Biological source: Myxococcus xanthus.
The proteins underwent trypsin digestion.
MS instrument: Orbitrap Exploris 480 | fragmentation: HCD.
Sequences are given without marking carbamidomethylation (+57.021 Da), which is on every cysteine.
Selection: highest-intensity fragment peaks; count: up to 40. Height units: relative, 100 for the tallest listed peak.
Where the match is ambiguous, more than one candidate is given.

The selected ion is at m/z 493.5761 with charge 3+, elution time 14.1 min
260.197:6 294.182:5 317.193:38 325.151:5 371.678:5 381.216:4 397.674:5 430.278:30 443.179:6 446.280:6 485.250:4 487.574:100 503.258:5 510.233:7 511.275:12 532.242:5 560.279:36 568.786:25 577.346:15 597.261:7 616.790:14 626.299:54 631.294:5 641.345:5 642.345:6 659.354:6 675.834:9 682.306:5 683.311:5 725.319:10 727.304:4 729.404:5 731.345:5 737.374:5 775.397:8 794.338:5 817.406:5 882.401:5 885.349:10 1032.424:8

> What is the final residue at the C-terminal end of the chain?
The residue is arginine (R).

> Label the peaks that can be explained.
317.193  y3
430.278  y4
577.346  y5
737.374  y6
511.275  y8(2+)
568.786  y9(2+)
626.299  y10(2+)
675.834  y11(2+)
371.678  b6(2+)
325.151  b3-18
597.261  b5-17
725.319  b6-17
885.349  b7-17
443.179  b7-17(2+)
1032.424  b8-17
487.574  p-18(3+)

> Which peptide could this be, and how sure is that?
QVDDRQCFIAAR, probability 99%

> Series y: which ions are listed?
y3, y4, y5, y6, y8, y9, y10 and y11.

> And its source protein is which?
Pyridoxal-5'-phosphate-dependent protein subunit beta (BHS09_09720, A0AAE6FYB9), residues 251 to 262; the same sequence is also encoded elsewhere (other genes: 1).